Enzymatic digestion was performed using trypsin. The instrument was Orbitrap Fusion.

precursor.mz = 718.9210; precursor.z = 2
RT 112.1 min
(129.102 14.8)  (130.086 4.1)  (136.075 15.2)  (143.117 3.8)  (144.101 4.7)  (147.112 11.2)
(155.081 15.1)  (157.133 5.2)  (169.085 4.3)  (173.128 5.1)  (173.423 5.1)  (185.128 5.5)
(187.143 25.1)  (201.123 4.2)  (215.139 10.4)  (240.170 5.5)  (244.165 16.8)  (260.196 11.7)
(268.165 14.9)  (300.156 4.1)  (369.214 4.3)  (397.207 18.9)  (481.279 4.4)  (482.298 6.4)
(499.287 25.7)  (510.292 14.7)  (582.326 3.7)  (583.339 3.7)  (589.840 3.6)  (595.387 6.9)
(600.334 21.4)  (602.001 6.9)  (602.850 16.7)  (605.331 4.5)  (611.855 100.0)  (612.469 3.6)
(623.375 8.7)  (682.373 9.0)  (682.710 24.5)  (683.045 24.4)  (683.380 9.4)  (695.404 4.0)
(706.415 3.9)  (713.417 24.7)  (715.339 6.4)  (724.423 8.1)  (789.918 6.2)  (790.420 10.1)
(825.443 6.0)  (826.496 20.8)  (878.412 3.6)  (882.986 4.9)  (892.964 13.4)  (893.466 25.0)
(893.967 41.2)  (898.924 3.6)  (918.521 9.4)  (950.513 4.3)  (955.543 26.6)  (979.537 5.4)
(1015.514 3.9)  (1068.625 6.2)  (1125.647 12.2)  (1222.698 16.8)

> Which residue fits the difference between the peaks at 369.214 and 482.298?
Observed 113.084, residue mass 113.084, matched to leucine or isoleucine (L/I).

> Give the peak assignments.
- y1, 147.112
- y2, 244.165
- y5, 499.287
- y6, 600.334
- y7, 713.417
- y8, 826.496
- y9, 955.543
- y10, 1068.625
- y11, 1125.647
- y12, 1222.698
- y12++, 611.855
- b2, 215.139
- b4, 369.214
- b5, 482.298
- b7, 724.423
- y1-H2O, 129.102
- y1-NH3, 130.086
- y5-H2O, 481.279
- y6-H2O, 582.326
- y7-H2O, 695.404
- y12-H2O++, 602.850
- b7-H2O, 706.415
- a2, 187.143
- int. PG, 155.081
- int. LPG, 268.165
- int. GIE, 300.156
- int. PGIE, 397.207
- int. PGIEI, 510.292
- int. PGIEIL, 623.375

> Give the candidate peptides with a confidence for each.
TLPGIEILTPGTPK (confidence 0.99)

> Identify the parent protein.
Transketolase, C-terminal domain protein (CLOSTASPAR_01048, C0CVP5, [Clostridium] asparagiforme), residues 104 to 117.

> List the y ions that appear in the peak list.
y1, y2, y5, y6, y7, y8, y9, y10, y11 and y12.